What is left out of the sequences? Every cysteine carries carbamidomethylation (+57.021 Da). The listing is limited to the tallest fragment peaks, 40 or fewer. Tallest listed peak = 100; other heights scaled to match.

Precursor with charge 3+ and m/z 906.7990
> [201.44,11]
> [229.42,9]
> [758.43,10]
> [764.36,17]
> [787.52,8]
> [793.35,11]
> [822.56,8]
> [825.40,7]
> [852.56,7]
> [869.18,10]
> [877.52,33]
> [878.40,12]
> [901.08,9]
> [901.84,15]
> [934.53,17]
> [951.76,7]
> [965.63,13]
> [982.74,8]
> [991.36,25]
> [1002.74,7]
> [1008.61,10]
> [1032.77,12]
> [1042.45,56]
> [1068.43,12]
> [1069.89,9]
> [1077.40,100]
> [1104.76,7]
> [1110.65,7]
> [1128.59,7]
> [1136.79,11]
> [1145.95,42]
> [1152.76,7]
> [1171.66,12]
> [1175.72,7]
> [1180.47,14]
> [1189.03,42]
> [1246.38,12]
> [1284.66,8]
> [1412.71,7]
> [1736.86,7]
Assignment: DILSHATNLPNIQLYWGSYNSRR
Match probability: 0.90
Elemental formula: C121H184N36O36
Calculated mass: 2717.3674 Da
Precursor error: +2.9 ppm
Backbone bonds with an ion: 7 of 22
Taxon: Pogona vitticeps
Measured neutral mass: 2717.375 Da
Marked peaks:
> [201.44,11] a2
> [229.42,9] b2
> [758.43,10] y19-H2O 3+
> [764.36,17] unknown
> [787.52,8] unknown
> [793.35,11] y20 3+
> [822.56,8] y7-NH3
> [825.40,7] unknown
> [852.56,7] b8
> [869.18,10] unknown
> [877.52,33] y14 2+
> [878.40,12] unknown
> [901.08,9] prec-H2O 3+
> [901.84,15] unknown
> [934.53,17] unknown
> [951.76,7] unknown
> [965.63,13] b9
> [982.74,8] unknown
> [991.36,25] y16 2+
> [1002.74,7] unknown
> [1008.61,10] y8-NH3
> [1032.77,12] y17-H2O 2+
> [1042.45,56] unknown
> [1068.43,12] y18-H2O 2+
> [1069.89,9] unknown
> [1077.40,100] y18 2+
> [1104.76,7] unknown
> [1110.65,7] unknown
> [1128.59,7] unknown
> [1136.79,11] y19-H2O 2+
> [1145.95,42] y19 2+
> [1152.76,7] unknown
> [1171.66,12] y9-NH3
> [1175.72,7] unknown
> [1180.47,14] y20-H2O 2+
> [1189.03,42] y9 or y20 2+
> [1246.38,12] unknown
> [1284.66,8] y10-NH3
> [1412.71,7] unknown
> [1736.86,7] unknown

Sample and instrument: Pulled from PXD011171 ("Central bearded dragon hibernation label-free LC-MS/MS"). The biological material was derived from Pogona vitticeps. Enzyme: trypsin. Instrument for these spectra: Orbitrap Fusion Lumos. The fragment scans are low resolution (about ±0.5 m/z).